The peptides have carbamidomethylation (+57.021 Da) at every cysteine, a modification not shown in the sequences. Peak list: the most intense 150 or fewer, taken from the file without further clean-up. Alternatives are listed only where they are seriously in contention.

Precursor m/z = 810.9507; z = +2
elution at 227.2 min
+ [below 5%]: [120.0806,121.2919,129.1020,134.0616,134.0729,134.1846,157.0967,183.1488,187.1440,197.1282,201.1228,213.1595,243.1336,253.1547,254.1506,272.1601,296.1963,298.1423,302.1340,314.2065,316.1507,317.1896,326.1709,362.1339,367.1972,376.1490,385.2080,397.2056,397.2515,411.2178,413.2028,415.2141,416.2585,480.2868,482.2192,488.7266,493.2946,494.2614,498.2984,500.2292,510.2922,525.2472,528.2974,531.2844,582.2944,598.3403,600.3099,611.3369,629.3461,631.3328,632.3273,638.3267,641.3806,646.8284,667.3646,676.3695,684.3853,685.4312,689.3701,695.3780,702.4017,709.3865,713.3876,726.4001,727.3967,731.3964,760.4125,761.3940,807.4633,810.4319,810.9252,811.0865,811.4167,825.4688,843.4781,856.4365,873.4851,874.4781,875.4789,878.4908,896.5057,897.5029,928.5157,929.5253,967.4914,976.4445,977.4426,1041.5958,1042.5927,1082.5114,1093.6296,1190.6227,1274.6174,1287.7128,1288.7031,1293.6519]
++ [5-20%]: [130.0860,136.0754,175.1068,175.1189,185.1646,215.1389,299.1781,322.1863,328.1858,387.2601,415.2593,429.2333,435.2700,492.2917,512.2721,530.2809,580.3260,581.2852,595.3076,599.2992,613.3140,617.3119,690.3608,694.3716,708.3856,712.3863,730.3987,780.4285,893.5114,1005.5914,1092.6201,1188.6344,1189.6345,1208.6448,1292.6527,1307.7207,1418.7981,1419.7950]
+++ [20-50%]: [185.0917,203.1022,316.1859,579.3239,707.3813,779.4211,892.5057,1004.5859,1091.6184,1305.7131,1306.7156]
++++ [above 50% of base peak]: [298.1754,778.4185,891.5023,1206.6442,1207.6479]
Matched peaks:
175.1189  y(1)
322.1863  y(2)
435.2700  y(3)
492.2917  y(4)
579.3239  y(5)
707.3813  y(6)
778.4185  y(7)
891.5023  y(8)
1004.5859  y(9)
1091.6184  y(10)
1206.6442  y(11)
1305.7131  y(12)
1418.7981  y(13)
203.1022  b(2)
316.1859  b(3)
530.2809  b(5)
617.3119  b(6)
730.3987  b(7)
843.4781  b(8)
689.3701  y(6)-H2O
690.3608  y(6)-NH3
761.3940  y(7)-NH3
873.4851  y(8)-H2O
874.4781  y(8)-NH3
1188.6344  y(11)-H2O
595.3076  y(11)-NH3^2
1287.7128  y(12)-H2O
185.0917  b(2)-H2O
298.1754  b(3)-H2O
512.2721  b(5)-H2O
599.2992  b(6)-H2O
712.3863  b(7)-H2O
825.4688  b(8)-H2O
896.5057  b(9)-H2O
175.1068  a(2)
702.4017  a(7)
185.1646  internal LV-CO
187.1440  internal TL-CO
197.1282  internal TL-H2O
201.1228  internal SL
213.1595  internal LV
215.1389  internal TL
296.1963  internal TLV-H2O
302.1340  internal VDS
314.2065  internal TLV
316.1507  internal DSL
328.1858  internal LVD
429.2333  internal TLVD
120.0806  imm(F)
299.1781  b(3)-H2O M+1
317.1896  b(3) M+1
493.2946  y(4) M+1
531.2844  b(5) M+1
580.3260  y(5) M+1
708.3856  y(6) M+1
709.3865  y(6) M+2
713.3876  b(7)-H2O M+1
731.3964  b(7) M+1
779.4211  y(7) M+1
780.4285  y(7) M+2
875.4789  y(8)-NH3 M+1
892.5057  y(8) M+1
893.5114  y(8) M+2
897.5029  b(9)-H2O M+1
1005.5914  y(9) M+1
1092.6201  y(10) M+1
1093.6296  y(10) M+2
1189.6345  y(11)-H2O M+1
1207.6479  y(11) M+1
1208.6448  y(11) M+2
1306.7156  y(12) M+1
1307.7207  y(12) M+2
1419.7950  y(13) M+1
Proposed sequence: TTLVDSLLAQSGIFR (99%)
Monoisotopic mass: 1619.8883 Da | Share of listed intensity explained: 82% | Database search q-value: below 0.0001 | Stretches of unproven order: none
Likely interfering peptide: DTYWTPDYVPLDTDLLACFK, 3+, precursor 811.71. Ions: y(4) 525.2472, y(5) 638.3267, y(8) 967.4914, y(9) 1082.5114, y(11) 1292.6527

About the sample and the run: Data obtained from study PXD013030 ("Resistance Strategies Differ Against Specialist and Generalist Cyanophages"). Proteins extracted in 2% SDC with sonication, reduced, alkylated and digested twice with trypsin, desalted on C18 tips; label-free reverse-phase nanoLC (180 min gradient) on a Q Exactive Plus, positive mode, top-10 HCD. Sample details: organism: Synechococcus; treatment: uninfected. Proteins were cut into peptides with trypsin. Peptides were fragmented with HCD.